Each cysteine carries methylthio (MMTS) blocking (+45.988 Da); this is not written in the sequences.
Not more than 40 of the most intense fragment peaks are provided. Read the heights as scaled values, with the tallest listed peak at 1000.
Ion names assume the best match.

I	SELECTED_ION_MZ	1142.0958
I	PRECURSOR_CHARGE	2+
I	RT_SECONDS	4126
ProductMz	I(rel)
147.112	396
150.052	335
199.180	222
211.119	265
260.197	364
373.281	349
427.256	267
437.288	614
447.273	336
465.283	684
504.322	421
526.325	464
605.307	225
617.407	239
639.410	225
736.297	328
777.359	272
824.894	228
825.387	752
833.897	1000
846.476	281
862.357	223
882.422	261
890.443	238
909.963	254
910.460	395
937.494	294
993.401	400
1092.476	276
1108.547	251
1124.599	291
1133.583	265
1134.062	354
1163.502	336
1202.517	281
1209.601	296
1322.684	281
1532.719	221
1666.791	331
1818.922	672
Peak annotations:
  147.112 y1 +K
  260.197 y2 +I
  373.281 y3 +L
  504.322 y4 +M
  617.407 y5 +I
  846.476 y7 +ND
  1818.922 y16
  909.963 y16++
  465.283 b4
  937.494 b8
  1108.547 b10 +GN
  1209.601 b11 +T
  605.307 b11++
  1322.684 b12 +L
  1666.791 b15 +DND
  833.897 b15++
  890.443 b16++ +I
  447.273 b4-H2O
  824.894 b15-H2O++
  825.387 b15-NH3++
  199.180 a2
  437.288 a4
  1133.583 prec-NH3++
  910.460 y16++ M+1
First choice: IITHPNFNGNTLDNDIMLIK - very strong, 99%
Modified residues: none
Elemental formula: C101H163N27O31S
Theoretical neutral mass: 2282.1729 Da
Error: +1.8 ppm
Explained intensity: 66%
Protein match: Trypsin (P00761)
Residues: 78-97
Measured neutral mass: 2282.177 Da
Order not shown by the fragments: I1-H4, P5-N8, G9-N10, N14-D15

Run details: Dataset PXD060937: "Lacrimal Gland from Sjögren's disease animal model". Source organism: Mus musculus. Lacrimal glands lysed in 8 M urea buffer, sonicated; 200 µg protein digested with trypsin/Lys-C on S-Trap; nanoLC (C18, 120 min gradient) on Orbitrap Fusion, DDA top-20 HCD, label-free quantitation. The digestion used trypsin. Setup: Orbitrap Fusion ETD, HCD.